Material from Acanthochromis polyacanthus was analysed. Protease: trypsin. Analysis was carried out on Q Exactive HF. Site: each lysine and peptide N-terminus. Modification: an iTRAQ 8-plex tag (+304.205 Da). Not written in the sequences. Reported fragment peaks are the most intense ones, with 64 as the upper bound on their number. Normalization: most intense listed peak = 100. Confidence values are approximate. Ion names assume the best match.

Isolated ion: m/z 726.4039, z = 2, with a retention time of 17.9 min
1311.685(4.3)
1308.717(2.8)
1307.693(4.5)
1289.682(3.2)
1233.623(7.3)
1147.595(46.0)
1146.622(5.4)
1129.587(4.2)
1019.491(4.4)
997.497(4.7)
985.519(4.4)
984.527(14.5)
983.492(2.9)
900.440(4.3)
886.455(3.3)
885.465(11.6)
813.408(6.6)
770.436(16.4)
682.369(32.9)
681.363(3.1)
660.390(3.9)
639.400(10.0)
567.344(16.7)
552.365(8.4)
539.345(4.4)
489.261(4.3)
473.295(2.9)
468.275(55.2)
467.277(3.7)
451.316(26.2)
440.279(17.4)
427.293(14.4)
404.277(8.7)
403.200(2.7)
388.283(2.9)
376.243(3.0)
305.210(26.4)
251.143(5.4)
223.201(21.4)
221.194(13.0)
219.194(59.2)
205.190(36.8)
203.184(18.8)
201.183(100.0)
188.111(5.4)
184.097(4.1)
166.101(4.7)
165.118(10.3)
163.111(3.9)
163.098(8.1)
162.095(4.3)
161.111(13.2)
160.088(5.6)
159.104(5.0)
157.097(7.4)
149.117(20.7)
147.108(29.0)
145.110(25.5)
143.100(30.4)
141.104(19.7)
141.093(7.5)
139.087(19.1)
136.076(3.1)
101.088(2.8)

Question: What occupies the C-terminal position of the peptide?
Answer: K (lysine).

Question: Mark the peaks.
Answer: 451.316 = y1, 552.365 = y2, 639.400 = y3, 770.436 = y4, 885.465 = y5, 984.527 = y6, 468.275 = b1, 567.344 = b2, 682.369 = b3, 813.408 = b4, 900.440 = b5, 440.279 = a1, 539.345 = a2, 136.076 = imm Y, 305.210 = cleaved tag

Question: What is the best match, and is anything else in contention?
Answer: YVDMSTK (near certain)

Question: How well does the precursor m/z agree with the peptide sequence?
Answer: The theoretical m/z is 726.4048, which gives an error of -1.3 ppm.

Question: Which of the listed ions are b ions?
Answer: b1, b2, b3, b4 and b5.

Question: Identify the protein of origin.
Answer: ATP synthase peripheral stalk subunit OSCP, mitochondrial (A0A3Q1GAY3), residues 190 to 196; the same sequence is also encoded elsewhere (other genes: 1).